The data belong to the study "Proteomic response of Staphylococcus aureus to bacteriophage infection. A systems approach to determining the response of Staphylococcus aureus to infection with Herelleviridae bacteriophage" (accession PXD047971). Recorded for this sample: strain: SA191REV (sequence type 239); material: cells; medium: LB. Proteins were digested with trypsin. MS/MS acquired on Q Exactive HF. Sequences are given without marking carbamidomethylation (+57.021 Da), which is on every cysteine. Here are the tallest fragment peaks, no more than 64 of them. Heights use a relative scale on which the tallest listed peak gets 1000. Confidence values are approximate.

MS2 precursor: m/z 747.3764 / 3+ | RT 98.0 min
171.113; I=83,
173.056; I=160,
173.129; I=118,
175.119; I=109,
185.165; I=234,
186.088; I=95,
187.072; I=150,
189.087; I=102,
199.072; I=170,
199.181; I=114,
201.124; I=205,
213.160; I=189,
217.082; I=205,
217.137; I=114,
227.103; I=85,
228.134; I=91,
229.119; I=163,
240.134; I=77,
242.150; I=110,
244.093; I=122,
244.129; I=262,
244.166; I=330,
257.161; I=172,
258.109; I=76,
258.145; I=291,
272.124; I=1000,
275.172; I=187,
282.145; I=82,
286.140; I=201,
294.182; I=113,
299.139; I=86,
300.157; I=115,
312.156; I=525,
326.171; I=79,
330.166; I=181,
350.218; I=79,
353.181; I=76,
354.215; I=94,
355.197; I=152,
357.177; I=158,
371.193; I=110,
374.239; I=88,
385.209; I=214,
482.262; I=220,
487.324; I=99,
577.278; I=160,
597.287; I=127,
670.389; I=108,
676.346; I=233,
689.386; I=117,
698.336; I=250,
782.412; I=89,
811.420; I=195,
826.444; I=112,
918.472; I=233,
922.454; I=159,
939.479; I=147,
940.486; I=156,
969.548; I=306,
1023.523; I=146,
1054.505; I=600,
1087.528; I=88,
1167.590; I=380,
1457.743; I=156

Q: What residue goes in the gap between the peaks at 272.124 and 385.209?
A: Gap 113.085: leucine or isoleucine (L/I), residue mass 113.084.

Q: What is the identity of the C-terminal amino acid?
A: The residue is lysine (K).

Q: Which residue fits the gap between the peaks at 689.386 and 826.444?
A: The gap equals 137.058 and corresponds to histidine (H), which has a residue mass of 137.059.

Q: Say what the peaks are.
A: y2 at 275.172, y3 at 374.239, y4 at 487.324, y4++ at 244.166, y6 at 689.386, y7 at 826.444, y8 at 940.486, y9 at 1087.528, b2 at 173.056, b3 at 272.124, b4 at 385.209, y2-H2O at 257.161, y2-NH3 at 258.145, y9-CH4SO at 1023.523, a3 at 244.129, internal GLA at 242.150, internal ADA at 258.109, internal EGL-H2O at 282.145, internal VEG at 286.140, internal EGL at 300.157, internal GLAD at 357.177, internal EGLA at 371.193

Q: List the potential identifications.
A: DGVIVEGLADALM[Oxidation]NHSDLVQK - near certain

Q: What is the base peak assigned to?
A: The annotation at m/z 272.124 is b3, which stands for the first 3 residues (DGV), charge 1+.

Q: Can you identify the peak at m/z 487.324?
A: m/z 487.324 represents y4, namely the last 4 residues (LVQK), charge 1+.